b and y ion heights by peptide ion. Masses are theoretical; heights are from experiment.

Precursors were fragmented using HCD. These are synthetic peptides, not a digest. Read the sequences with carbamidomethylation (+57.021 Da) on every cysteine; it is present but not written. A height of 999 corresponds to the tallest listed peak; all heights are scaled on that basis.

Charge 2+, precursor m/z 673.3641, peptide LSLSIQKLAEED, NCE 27
134.045 <339> y1, 201.123 <956> b2
263.087 <519> y2, 314.207 <142> b3
392.130 <232> y3, 401.239 <448> b4
463.167 <142> y4, 473.248 <134> y8^2
477.803 <50> b9^2, 514.324 <105> b5
516.764 <21> y9^2, 542.324 <140> b10^2
573.306 <263> y10^2, 576.251 <109> y5
606.845 <144> b11^2, 616.822 <21> y11^2
642.382 <135> b6, 704.346 <514> y6
832.405 <717> y7, 883.561 <372> b8
945.489 <501> y8, 954.598 <452> b9
1032.521 <999> y9, 1083.641 <495> b10
1145.605 <293> y10, 1212.683 <29> b11
1232.637 <210> y11

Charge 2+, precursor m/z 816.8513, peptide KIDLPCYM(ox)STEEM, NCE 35
150.058 <999> y1, 242.186 <101> b2
279.101 <181> y2, 357.213 <310> b3
364.194 <38> b6^2, 445.726 <61> b7^2
470.297 <874> b4, 519.243 <138> b8^2
567.350 <72> b5, 596.223 <27> y5
727.381 <289> b6, 743.259 <29> y6
890.444 <338> b7, 1037.479 <162> b8
1124.511 <77> b9, 1225.559 <51> b10
1354.602 <80> b11

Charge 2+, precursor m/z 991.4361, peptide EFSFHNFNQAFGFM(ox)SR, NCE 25
175.119 <35> y1, 262.151 <41> y2
277.118 <21> b2, 364.150 <35> b3
409.186 <42> y3, 511.219 <6> b4
556.255 <23> y4, 613.276 <156> y5
648.278 <176> b5, 736.330 <236> y12^2
760.345 <126> y6, 762.321 <110> b6
787.347 <4> b13^2, 809.865 <91> y13^2
831.382 <105> y7, 853.381 <135> y14^2
909.389 <79> b7, 926.915 <67> y15^2
959.440 <999> y8, 1023.432 <50> b8
1073.483 <122> y9, 1151.490 <53> b9
1220.552 <112> y10, 1222.528 <72> b10
1334.595 <178> y11, 1369.596 <51> b11
1426.617 <11> b12, 1471.654 <45> y12
1573.686 <17> b13, 1705.754 <4> y14

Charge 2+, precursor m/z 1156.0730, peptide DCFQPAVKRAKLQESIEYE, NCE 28
276.065 <235> b2, 311.124 <49> y2
423.133 <142> b3, 440.166 <119> y3
551.192 <106> b4, 719.282 <46> b6
771.914 <90> b13^2, 836.435 <262> b14^2
879.951 <256> b15^2, 880.981 <398> y15^2
936.493 <671> b16^2, 945.010 <52> y16^2
1001.015 <999> b17^2, 1018.544 <72> y17^2
1082.546 <737> b18^2, 1098.560 <519> y18^2
1102.546 <58> b9, 1138.563 <147> y9
1301.678 <85> b11

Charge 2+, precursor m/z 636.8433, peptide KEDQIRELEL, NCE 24
132.102 <23> y1, 258.145 <60> b2
261.145 <43> y2, 373.172 <234> b3
450.233 <42> b7^2, 506.775 <284> b8^2
571.296 <999> b9^2, 614.314 <83> b5
659.372 <146> y5, 770.416 <41> b6
772.456 <86> y6, 899.458 <63> b7
900.515 <295> y7, 1012.542 <128> b8
1015.542 <350> y8, 1141.585 <49> b9
1144.584 <546> y9

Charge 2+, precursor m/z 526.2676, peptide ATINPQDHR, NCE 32
173.092 <147> b2, 175.119 <136> y1
312.178 <464> y2, 326.662 <264> y5^2
383.683 <272> y6^2, 400.219 <56> b4
427.205 <52> y3, 440.225 <108> y7^2
490.749 <90> y8^2, 555.263 <50> y4
652.316 <999> y5, 766.359 <519> y6
879.443 <213> y7

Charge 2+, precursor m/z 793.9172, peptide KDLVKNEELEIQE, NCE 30
148.060 <111> y1, 244.129 <263> b2
276.119 <999> y2, 357.213 <207> b3
389.203 <289> y3, 456.282 <577> b4
478.756 <79> b8^2, 518.246 <36> y4
535.298 <161> b9^2, 584.377 <241> b5
599.819 <793> b10^2, 631.330 <44> y5
656.361 <515> b11^2, 698.420 <42> b6
720.391 <405> b12^2, 827.462 <148> b7
956.505 <298> b8, 1069.589 <419> b9
1131.553 <142> y9, 1198.631 <891> b10
1311.715 <667> b11

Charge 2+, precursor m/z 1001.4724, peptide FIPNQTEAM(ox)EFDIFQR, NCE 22
175.119 <8> y1, 261.160 <12> b2
303.178 <9> y2, 450.246 <31> y3
472.255 <2> b4, 563.330 <11> y4
600.314 <8> b5, 678.357 <12> y5
701.362 <5> b6, 765.848 <4> y12^2
822.870 <3> y13^2, 825.425 <8> y6
830.404 <8> b7, 871.396 <999> y14^2
901.441 <3> b8, 927.938 <7> y15^2
954.468 <9> y7, 1048.477 <3> b9
1101.503 <11> y8, 1172.541 <19> y9
1177.519 <3> b10, 1301.583 <13> y10
1324.588 <5> b11, 1402.631 <17> y11
1439.615 <5> b12, 1530.689 <5> y12
1552.699 <7> b13, 1644.732 <3> y13
1699.767 <2> b14, 1741.785 <15> y14
1827.826 <2> b15

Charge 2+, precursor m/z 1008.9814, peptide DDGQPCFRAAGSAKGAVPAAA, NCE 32
161.092 <95> y2, 231.061 <215> b2
232.129 <90> y3, 288.083 <64> b3
329.182 <999> y4, 416.141 <98> b4
428.250 <102> y5, 759.841 <248> b15^2
795.360 <366> b16^2, 801.414 <43> y17^2
844.894 <137> b17^2, 893.954 <76> y19^2
928.939 <59> b19^2, 951.468 <61> y20^2
964.458 <63> b20^2, 1118.468 <71> b10
1262.522 <41> b12, 1333.559 <112> b13
1461.654 <54> b14

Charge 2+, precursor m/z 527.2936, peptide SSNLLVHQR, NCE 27
175.071 <72> b2, 175.119 <89> y1
289.114 <370> b3, 303.178 <229> y2
383.240 <195> y6^2, 402.198 <391> b4
440.236 <728> y3, 440.238 <728> b8^2
483.778 <150> y8^2, 515.282 <172> b5
539.305 <988> y4, 614.351 <39> b6
652.389 <999> y5, 751.410 <102> b7
765.473 <278> y6, 879.516 <154> y7

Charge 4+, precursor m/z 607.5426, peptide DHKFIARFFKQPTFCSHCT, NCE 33
120.066 <102> y1, 253.093 <999> b2
280.096 <392> y2, 332.613 <18> y5^2
381.188 <116> b3, 406.147 <19> y6^2
417.155 <166> y3, 430.908 <34> b10^3
434.743 <24> b7^2, 473.595 <127> b11^3
504.187 <153> y4, 505.197 <318> y8^2
505.945 <50> b12^3, 508.277 <18> b8^2
528.257 <101> b4, 539.628 <46> b13^3
581.811 <126> b9^2, 588.651 <18> b14^3
641.341 <37> b5, 645.859 <219> b10^2
664.218 <260> y5, 671.005 <40> b16^3
682.994 <72> y16^3, 709.888 <175> b11^2
716.691 <43> b17^3, 725.692 <93> y17^3
811.286 <338> y6, 868.479 <21> b7
912.334 <132> y7, 950.453 <31> y15^2
1009.387 <242> y8